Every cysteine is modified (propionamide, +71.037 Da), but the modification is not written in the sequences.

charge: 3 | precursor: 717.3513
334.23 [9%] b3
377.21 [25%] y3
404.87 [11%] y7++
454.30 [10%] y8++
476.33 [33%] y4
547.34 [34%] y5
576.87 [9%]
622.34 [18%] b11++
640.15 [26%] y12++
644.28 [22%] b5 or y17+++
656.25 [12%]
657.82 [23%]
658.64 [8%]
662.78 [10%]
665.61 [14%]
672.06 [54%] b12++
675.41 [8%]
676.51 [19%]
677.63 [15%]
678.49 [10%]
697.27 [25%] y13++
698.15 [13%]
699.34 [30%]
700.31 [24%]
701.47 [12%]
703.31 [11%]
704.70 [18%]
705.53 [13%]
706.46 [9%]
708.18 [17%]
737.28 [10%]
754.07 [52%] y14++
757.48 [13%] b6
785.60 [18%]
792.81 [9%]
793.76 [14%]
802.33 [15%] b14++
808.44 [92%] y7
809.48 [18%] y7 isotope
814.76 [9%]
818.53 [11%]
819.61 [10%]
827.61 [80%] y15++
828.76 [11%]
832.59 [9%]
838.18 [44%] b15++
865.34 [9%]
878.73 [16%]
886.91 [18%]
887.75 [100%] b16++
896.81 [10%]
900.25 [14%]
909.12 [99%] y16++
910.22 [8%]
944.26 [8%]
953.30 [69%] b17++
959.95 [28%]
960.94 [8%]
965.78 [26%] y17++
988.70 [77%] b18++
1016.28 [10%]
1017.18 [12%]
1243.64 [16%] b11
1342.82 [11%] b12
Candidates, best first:
1. GYLYFIDKAGDVSCAVMAR [confident, 99%]
Modifications: only the fixed ones
Formula: C96H148N24O28S2
Monoisotopic mass: 2149.0336 Da
Precursor error: -0.7 ppm
Intensity explained: 65%
Cleavages seen: 13 of 18
Measured neutral mass: 2149.032 Da
Stretches of unproven order: G1-Y2, K8-D11, S13-C14

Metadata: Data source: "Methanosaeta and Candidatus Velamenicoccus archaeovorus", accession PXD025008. Recorded for this sample: run type: fraction series; organism: Methanosaeta and Candidatus Velamenicoccus archaeovorus (enrichment culture); material: cells; medium: methanogenic medium with limonene as carbon source; fraction: gel slice 10. Digest: trypsin. Instrument = LTQ Orbitrap Velos; fragmentation = CID. Fragments were measured at unit resolution, so match them within 0.5 m/z.